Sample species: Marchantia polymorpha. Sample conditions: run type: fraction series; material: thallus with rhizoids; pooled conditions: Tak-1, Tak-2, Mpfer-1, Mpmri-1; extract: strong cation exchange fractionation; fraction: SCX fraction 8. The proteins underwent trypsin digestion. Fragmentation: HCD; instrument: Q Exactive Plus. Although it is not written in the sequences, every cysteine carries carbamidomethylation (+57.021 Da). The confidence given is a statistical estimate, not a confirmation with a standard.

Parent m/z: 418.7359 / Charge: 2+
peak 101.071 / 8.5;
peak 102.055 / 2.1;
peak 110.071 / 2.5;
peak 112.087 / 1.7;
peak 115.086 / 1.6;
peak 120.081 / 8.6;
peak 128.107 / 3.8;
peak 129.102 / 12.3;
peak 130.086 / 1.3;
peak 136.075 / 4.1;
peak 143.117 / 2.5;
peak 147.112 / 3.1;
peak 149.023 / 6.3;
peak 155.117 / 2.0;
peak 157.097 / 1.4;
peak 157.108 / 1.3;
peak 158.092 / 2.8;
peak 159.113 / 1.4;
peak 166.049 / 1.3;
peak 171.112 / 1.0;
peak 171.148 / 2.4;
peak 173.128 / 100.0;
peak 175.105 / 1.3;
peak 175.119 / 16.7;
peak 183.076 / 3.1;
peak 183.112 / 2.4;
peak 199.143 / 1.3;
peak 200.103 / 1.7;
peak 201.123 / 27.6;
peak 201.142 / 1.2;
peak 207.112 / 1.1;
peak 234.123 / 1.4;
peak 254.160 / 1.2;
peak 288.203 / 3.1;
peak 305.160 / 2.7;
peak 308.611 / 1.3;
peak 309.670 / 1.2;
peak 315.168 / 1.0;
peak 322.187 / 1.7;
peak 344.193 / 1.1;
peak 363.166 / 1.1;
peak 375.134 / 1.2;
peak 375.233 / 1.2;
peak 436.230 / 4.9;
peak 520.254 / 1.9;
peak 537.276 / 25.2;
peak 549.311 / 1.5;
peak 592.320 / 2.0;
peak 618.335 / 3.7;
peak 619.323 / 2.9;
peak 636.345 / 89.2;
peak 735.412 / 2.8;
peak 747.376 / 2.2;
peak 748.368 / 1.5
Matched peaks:
| m/z | ion |
|---|---|
| 175.119 | y1 +R |
| 322.187 | y2 +F |
| 436.230 | y3 +N |
| 537.276 | y4 +T |
| 636.345 | y5 +V |
| 735.412 | y6 +V |
| 201.123 | b2 +TV |
| 157.108 | y1-H2O |
| 158.092 | y1-NH3 |
| 305.160 | y2-NH3 |
| 520.254 | y4-NH3 |
| 618.335 | y5-H2O |
| 619.323 | y5-NH3 |
| 309.670 | y5-H2O++ |
| 183.112 | b2-H2O |
| 173.128 | a2 |
| 171.148 | internal-VV-CO |
| 199.143 | internal-VV |
| 315.168 | internal-VTN |
| 363.166 | internal-TNF |
| 112.087 | R-NH3 immonium |
| 120.081 | F immonium |
Assignment: TVVTNFR (prob. 99%)
Mods: none; Molecular formula: C37H61N11O11; Monoisotopic mass: 835.4552 Da; Backbone bonds with an ion: 6 of 6; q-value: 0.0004; Neutral mass: 835.457 Da